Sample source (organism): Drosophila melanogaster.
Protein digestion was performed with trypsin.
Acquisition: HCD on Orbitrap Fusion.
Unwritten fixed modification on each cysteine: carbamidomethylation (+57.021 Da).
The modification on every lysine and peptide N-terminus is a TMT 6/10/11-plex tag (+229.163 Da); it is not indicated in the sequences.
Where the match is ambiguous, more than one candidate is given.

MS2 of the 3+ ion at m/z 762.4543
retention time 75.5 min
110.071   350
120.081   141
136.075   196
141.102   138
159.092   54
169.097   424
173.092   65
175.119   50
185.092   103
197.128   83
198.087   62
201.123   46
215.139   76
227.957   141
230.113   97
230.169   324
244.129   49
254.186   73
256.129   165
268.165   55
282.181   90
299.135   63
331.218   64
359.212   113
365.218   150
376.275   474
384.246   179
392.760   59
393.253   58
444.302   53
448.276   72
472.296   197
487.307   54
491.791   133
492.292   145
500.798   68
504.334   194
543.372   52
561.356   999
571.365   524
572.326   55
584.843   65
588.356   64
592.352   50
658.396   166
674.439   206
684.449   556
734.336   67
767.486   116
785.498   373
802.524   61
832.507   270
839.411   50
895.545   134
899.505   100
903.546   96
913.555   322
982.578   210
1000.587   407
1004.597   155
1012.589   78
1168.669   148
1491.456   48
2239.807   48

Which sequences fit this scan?
EIVLTQSPAITAASLGQK
Confidence: 0.99
Not ruled out: -

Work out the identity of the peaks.
internal PA-CO	141.102
internal PA	169.097
internal TA	173.092
internal SP	185.092
internal LT-H2O	197.128
internal SL	201.123
internal LT	215.139
internal TQ	230.113
tag ion	230.169
internal TAA	244.129
internal SPA	256.129
internal PAI	282.181
a1+	331.218
b1+	359.212
y1+	376.275
a2+	444.302
b2+	472.296
y2-NH3+	487.307
y2+	504.334
a3+	543.372
y3+	561.356
b3+	571.365
y4+	674.439
b4+	684.449
b5-H2O+	767.486
b5+	785.498
y6+	832.507
b6-H2O+	895.545
y7+	903.546
b6+	913.555
b7-H2O+	982.578
b7+	1000.587
y8+	1004.597
b9+	1168.669

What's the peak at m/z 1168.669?
The ion at m/z 1168.669 is b9+, corresponding to the first 9 residues (EIVLTQSPA), charge 1+.

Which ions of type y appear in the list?
y1, y2, y3, y4, y6, y7 and y8.

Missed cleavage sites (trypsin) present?
No.